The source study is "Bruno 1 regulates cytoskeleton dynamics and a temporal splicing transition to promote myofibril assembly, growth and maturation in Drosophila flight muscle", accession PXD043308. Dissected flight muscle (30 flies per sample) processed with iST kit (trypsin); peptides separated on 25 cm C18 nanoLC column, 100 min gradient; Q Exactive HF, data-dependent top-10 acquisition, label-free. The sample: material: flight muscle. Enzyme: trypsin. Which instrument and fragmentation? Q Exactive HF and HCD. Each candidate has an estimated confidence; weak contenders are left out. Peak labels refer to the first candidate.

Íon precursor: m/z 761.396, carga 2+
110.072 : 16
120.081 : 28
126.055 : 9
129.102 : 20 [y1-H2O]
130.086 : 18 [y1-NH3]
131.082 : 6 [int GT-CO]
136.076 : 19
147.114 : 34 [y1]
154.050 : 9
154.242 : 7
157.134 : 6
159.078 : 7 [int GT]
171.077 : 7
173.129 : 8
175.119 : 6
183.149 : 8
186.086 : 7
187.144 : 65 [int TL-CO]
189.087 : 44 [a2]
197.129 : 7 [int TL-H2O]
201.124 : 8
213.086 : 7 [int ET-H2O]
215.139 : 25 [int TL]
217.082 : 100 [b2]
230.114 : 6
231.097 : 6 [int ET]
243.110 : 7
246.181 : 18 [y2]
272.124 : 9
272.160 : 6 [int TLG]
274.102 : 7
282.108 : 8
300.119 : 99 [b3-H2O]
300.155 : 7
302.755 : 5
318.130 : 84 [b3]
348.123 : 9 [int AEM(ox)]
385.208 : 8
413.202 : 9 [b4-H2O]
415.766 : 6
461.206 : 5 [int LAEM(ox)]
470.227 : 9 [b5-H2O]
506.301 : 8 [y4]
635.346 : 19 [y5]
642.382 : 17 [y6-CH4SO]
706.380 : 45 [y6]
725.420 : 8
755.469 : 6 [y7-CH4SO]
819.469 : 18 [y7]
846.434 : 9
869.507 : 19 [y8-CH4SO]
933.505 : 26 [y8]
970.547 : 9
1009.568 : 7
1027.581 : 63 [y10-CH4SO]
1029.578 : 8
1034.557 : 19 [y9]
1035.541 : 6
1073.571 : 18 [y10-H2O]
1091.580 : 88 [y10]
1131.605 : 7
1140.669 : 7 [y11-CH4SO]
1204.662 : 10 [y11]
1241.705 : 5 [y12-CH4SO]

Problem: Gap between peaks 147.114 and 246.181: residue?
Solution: Difference 99.067, in line with valine (V) (residue mass 99.068).

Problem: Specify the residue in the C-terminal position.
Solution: It is lysine (K).

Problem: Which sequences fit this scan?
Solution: SETLGTNLAEM(ox)IVK, 99%

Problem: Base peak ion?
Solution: That's b2 at m/z 217.082, in other words the first 2 residues (SE), charge 1+.